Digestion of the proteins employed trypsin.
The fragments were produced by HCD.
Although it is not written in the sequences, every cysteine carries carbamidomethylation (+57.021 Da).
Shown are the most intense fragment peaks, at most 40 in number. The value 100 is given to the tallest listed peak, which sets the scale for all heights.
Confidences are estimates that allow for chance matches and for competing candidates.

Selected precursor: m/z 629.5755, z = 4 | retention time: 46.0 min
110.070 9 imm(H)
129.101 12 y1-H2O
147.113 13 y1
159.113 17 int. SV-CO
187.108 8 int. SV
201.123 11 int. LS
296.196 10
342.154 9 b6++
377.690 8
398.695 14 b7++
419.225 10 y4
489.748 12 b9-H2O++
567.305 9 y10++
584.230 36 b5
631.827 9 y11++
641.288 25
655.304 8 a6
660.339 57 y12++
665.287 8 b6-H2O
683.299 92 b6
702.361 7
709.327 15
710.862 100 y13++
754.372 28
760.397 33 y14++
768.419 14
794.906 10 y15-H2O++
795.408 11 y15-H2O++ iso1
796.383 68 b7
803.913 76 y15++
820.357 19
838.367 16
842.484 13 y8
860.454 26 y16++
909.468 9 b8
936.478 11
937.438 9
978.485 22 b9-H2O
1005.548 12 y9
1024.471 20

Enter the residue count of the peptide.
23 residues long.

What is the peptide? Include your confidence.
* [Acetyl]-HSSTEVLLSVTGEQYGRPISGQK (prob. 99%)

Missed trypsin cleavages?
Count: 0.

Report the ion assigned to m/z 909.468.
The m/z 909.468 peak is b8, meaning the first 8 residues (HSSTEVLL), charge 1+.